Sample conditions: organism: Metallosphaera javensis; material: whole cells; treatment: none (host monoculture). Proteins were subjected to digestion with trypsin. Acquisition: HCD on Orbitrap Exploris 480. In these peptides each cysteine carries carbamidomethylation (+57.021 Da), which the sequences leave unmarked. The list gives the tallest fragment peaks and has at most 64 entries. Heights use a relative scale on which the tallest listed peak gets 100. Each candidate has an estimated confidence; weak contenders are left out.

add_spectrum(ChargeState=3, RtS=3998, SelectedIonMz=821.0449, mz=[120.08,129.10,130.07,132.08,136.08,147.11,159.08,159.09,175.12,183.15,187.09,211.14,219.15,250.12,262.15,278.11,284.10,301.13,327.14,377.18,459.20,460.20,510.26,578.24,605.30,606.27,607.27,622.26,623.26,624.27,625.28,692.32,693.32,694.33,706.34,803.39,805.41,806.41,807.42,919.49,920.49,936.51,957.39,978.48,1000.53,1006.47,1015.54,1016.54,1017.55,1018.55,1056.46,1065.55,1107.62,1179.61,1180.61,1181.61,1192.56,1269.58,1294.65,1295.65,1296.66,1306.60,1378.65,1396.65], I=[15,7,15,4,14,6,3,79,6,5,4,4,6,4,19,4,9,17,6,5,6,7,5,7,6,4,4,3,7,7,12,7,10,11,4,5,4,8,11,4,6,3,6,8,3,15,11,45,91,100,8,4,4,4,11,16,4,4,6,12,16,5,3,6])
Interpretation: RADYVTNWWNVVNW[Dioxidation]DYAEK (0.75); something unlisted (0.25)
Matched peaks: 129.10 = y1-H2O, 136.08 = immonium Y, 147.11 = y1, 159.09 = immonium W, 510.26 = y4, 605.30 = b5, 607.27 = y5-H2O, 625.28 = y5, 694.33 = b11-H2O²⁺, 706.34 = b6, 957.39 = y7, 978.48 = a8, 1006.47 = b8, 1056.46 = y8, 1192.56 = b9, 1269.58 = y10, 1306.60 = b10